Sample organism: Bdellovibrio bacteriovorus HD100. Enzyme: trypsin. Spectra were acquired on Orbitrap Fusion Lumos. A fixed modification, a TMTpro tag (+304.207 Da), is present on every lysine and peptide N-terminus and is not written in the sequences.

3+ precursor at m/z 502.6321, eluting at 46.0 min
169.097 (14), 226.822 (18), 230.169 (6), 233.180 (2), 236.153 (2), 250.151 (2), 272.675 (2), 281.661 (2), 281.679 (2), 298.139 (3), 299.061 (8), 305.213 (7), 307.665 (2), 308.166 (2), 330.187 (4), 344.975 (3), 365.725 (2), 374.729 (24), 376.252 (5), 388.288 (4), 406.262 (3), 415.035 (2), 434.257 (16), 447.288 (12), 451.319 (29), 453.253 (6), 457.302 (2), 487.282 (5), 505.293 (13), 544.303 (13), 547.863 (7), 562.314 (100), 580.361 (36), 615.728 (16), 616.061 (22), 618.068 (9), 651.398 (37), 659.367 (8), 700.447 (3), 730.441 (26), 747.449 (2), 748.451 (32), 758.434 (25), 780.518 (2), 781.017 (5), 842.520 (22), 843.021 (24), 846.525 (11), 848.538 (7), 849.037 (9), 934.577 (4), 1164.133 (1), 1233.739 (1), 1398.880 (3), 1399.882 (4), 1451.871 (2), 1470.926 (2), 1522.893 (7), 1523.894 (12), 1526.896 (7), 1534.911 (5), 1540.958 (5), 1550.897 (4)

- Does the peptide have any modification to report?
  No, none to report.

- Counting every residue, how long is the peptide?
  Residues: 9.

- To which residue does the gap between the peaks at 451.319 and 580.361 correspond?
  The gap is 129.042, which matches glutamate (E), residue mass 129.043.

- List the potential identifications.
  {"EAGPVPAEK": "99%"}

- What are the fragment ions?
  {"internal PA": 169.097, "y2-H2O^2": 281.679, "internal PAE": 298.139, "tag ion": 305.213, "y4-H2O^2": 365.725, "y4^2": 374.729, "a1": 406.262, "b1": 434.257, "y1": 451.319, "b2-H2O": 487.282, "b2": 505.293, "b3-H2O": 544.303, "b3": 562.314, "y2": 580.361, "y3": 651.398, "b4": 659.367, "y4-H2O": 730.441, "y4": 748.451, "b5": 758.434}